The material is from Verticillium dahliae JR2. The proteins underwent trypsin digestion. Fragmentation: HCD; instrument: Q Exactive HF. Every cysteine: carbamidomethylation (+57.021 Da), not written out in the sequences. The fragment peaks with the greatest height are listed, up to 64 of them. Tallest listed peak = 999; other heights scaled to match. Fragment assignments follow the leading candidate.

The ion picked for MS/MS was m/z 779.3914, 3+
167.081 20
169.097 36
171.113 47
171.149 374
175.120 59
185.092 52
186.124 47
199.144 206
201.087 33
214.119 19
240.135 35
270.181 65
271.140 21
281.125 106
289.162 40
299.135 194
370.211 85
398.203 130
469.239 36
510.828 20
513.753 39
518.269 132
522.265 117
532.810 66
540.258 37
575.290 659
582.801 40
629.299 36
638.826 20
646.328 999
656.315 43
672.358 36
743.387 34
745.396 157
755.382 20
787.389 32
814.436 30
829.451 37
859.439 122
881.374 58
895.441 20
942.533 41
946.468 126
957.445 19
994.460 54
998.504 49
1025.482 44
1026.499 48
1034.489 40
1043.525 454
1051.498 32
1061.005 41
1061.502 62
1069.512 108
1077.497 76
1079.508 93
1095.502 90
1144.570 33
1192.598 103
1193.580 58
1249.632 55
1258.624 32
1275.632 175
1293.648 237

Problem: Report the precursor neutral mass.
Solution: 2335.152 Da, found by subtracting 1.00728 from the m/z and multiplying the difference by 3.

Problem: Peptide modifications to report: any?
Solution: None to report.

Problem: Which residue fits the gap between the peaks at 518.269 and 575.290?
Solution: The observed gap, 57.021, agrees with the residue mass of glycine (G), 57.021.

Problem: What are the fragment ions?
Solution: y1 (175.120), y6 (518.269), y7 (575.290), y8 (646.328), y9 (745.396), y10 (859.439), y11 (946.468), y12 (1043.525), y12++ (522.265), y13 (1144.570), y16++ (755.382), y22++ (1069.512), b2 (199.144), b3 (270.181), b10 (1079.508), b10++ (540.258), b11 (1192.598), b12 (1293.648), y8-NH3 (629.299), y12-NH3 (1026.499), y12-NH3++ (513.753), y21-NH3++ (1025.482), y22-NH3++ (1061.005), b10-H2O (1061.502), b12-H2O (1275.632), b15-H2O++ (787.389), a2 (171.149), int. PS-H2O (167.081), int. VA (171.113), int. PS (185.092), int. NV-CO (186.124), int. AE (201.087), int. NV (214.119), int. PSN-H2O (281.125), int. PSN (299.135), int. PSNV (398.203), int. PSNVA (469.239)

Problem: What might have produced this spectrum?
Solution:
- VVAENNLSHDLTPSNVAGGGGATR, probability 0.99

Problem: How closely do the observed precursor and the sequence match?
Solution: The calculated m/z equals 779.3912; accordingly, the error equals +0.3 ppm.

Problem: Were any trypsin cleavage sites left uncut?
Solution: Zero.

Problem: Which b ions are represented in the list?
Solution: b2, b3, b10, b11 and b12.

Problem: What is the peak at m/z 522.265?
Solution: The annotation at m/z 522.265 is y12++, which stands for the last 12 residues (PSNVAGGGGATR), charge 2+.